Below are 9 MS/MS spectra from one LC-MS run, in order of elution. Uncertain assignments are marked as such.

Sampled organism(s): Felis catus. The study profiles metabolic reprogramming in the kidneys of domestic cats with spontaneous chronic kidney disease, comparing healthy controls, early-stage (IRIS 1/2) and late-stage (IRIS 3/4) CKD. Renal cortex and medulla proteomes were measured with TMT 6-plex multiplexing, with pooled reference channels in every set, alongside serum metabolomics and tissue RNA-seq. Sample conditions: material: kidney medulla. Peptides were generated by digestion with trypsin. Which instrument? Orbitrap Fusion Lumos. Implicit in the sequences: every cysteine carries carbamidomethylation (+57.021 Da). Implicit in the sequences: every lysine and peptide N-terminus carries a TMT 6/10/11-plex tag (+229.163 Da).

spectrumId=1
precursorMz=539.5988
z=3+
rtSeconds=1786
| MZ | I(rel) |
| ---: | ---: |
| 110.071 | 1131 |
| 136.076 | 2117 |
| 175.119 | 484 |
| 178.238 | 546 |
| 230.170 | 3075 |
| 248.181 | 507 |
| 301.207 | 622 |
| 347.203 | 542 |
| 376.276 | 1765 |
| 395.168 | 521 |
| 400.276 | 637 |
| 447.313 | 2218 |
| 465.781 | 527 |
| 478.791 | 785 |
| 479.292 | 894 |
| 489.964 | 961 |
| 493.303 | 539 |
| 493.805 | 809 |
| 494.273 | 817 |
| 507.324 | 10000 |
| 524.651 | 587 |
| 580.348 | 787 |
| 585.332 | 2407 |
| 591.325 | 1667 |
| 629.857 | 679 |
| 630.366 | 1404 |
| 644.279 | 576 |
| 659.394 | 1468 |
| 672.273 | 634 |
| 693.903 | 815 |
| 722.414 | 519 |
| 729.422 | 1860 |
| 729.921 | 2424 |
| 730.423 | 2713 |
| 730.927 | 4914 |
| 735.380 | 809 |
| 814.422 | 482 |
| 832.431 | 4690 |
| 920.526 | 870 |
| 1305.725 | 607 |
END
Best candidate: no confident match
Observed mass: 1615.775 Da

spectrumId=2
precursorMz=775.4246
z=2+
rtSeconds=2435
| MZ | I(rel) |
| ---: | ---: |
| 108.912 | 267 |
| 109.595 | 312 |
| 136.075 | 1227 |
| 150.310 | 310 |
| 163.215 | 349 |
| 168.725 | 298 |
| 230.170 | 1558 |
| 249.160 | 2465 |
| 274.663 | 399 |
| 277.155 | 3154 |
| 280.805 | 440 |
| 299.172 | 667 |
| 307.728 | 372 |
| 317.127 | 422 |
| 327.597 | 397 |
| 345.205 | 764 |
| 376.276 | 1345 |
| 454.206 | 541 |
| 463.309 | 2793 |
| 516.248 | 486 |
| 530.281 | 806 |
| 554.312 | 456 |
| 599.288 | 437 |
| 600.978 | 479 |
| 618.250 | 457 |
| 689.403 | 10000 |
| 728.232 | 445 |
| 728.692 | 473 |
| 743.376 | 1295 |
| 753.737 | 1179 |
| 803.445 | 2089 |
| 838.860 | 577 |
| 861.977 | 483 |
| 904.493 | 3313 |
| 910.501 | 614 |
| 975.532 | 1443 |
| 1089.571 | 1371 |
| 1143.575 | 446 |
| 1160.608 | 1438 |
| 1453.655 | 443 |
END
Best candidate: no confident match
Observed mass: 1548.835 Da

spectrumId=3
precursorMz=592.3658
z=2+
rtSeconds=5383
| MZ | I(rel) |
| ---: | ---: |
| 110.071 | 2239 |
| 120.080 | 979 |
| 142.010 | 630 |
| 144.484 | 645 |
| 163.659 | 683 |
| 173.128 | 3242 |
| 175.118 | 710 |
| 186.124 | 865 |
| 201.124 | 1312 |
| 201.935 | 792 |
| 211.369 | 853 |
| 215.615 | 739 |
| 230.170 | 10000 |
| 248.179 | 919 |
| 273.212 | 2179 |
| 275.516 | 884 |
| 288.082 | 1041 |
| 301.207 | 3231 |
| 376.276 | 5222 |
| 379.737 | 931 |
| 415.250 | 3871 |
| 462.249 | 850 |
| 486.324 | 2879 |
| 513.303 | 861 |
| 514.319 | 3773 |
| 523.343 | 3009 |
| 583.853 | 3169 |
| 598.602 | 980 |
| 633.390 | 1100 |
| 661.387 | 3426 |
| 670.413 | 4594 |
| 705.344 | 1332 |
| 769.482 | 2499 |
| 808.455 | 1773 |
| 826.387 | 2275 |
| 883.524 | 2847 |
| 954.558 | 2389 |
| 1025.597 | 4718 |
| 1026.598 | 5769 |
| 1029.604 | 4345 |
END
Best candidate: unidentified
Observed mass: 1182.717 Da

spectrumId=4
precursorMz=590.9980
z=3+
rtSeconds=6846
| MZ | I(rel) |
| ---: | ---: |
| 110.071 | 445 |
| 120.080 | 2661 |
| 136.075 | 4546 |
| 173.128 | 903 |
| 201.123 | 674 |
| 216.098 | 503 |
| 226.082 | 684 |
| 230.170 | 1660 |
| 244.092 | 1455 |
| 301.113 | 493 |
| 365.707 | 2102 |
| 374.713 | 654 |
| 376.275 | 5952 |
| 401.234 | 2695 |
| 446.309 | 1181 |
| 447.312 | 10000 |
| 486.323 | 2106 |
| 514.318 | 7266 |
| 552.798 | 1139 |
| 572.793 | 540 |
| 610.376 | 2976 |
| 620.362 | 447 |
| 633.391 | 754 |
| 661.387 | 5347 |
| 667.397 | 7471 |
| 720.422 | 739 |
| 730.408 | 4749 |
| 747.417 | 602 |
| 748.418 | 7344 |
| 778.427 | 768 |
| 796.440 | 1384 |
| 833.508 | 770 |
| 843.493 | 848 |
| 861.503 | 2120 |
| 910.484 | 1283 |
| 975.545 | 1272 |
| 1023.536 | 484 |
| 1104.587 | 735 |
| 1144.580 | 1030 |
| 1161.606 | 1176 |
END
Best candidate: GNIFSLNEGYAK, 0.99
Precursor mass error: +0.2 ppm; Backbone bonds with an ion: 10 of 11; Protein match: Fructose-1,6-bisphosphatase 1 (FBP1, A0ABI7WF20); Species: Felis catus; Observed mass: 1769.972 Da
Identified fragments: 120.080 Imm-F, 136.075 Imm-Y, 173.128 SL-28 internal, 201.123 SL internal, 216.098 NE-28 internal, 226.082 NE-18 internal, 230.170 whole tag, 244.092 NE internal, 301.113 NEG internal, 376.275 y1, 401.234 b2, 447.312 y2, 486.323 a3, 514.318 b3, 610.376 y3, 633.391 a4, 661.387 b4, 667.397 y4, 720.422 a5, 730.408 b5-18, 748.418 b5, 778.427 y5-18, 796.440 y5, 833.508 a6, 843.493 b6-18, 861.503 b6, 910.484 y6, 975.545 b7, 1104.587 b8, 1144.580 b9-17, 1161.606 b9

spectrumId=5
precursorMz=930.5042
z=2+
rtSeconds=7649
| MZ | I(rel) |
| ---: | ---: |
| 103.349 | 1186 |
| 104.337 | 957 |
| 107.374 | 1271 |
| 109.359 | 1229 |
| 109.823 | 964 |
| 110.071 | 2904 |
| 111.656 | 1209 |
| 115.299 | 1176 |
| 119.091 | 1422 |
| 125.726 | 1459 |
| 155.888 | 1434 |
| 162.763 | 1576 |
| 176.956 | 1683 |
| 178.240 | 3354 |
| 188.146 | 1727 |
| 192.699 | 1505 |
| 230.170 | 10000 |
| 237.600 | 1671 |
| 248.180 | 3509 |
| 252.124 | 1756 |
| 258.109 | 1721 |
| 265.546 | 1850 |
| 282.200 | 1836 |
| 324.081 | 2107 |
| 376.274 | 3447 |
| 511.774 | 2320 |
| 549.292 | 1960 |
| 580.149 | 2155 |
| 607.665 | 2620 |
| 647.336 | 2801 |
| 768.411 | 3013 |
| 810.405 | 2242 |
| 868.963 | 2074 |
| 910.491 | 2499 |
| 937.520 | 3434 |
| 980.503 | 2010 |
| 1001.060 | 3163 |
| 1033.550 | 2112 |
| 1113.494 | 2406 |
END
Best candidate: NTMAYIGFVEEK, 0.75
Observed mass: 1858.994 Da
Identified fragments: 230.170 whole tag, 376.274 y1, 647.336 b4, 810.405 b5, 937.520 y6, 980.503 b7

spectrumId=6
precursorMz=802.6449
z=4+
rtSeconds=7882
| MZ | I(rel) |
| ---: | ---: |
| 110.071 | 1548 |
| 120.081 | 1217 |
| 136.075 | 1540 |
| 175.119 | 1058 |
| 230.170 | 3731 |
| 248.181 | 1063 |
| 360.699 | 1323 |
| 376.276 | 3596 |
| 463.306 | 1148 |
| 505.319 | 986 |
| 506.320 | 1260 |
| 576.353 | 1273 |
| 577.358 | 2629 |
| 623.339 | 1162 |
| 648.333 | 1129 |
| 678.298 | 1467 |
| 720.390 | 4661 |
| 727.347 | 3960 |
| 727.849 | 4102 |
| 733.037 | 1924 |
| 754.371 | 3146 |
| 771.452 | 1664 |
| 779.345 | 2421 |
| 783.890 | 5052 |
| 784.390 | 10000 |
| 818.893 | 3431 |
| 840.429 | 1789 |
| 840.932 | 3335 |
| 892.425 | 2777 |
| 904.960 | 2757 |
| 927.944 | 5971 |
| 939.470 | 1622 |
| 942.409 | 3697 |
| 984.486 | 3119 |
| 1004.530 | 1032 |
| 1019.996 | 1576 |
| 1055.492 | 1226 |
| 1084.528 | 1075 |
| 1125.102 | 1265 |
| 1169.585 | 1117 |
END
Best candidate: unidentified
Observed mass: 3206.550 Da

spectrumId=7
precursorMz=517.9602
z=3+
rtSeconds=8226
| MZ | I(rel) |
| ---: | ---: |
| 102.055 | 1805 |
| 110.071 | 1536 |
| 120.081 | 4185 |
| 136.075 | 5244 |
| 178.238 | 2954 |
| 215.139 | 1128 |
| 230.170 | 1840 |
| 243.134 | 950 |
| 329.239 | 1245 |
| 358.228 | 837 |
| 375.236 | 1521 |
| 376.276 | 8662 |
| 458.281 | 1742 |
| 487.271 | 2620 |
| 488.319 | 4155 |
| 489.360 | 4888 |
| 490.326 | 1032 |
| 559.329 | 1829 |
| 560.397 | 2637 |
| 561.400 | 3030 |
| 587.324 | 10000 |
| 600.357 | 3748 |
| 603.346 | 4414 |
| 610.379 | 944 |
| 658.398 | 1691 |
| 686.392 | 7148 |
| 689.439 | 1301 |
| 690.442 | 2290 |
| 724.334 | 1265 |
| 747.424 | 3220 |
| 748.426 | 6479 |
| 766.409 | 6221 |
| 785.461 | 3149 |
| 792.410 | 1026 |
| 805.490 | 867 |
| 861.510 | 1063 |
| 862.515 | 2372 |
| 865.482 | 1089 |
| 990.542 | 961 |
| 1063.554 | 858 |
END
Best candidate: unidentified
Observed mass: 1550.859 Da

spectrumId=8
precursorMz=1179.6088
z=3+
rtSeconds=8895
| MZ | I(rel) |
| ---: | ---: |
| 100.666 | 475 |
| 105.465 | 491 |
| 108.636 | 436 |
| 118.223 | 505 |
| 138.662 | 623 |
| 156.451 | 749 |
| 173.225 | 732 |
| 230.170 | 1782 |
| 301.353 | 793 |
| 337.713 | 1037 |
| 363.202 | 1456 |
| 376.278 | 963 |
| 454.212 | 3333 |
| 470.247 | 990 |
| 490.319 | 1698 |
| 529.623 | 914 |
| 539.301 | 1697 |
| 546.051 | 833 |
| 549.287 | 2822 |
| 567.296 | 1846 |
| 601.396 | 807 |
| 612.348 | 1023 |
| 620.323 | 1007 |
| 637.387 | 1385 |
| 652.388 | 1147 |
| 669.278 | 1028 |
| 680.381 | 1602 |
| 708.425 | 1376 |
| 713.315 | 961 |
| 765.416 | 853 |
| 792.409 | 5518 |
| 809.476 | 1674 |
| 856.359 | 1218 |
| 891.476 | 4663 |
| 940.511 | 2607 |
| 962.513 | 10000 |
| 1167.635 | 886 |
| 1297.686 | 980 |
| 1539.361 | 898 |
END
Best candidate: no reliable match
Observed mass: 3535.805 Da

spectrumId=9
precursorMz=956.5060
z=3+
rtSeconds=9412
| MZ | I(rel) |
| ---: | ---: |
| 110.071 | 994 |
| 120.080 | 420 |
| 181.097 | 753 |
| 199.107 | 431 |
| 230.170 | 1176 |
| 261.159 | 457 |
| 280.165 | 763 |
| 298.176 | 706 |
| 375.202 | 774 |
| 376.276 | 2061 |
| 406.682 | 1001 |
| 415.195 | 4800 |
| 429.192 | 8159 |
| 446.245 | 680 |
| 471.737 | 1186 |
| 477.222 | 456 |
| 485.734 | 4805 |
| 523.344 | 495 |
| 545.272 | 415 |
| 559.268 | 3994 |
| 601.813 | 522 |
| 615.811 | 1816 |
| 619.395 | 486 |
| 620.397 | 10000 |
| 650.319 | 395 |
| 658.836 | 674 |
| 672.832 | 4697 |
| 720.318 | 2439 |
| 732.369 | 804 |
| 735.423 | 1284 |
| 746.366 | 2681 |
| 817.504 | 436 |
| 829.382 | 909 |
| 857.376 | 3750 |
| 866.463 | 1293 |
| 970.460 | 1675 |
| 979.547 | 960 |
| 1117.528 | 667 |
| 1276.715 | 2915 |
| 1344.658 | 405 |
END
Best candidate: unidentified
Observed mass: 2866.496 Da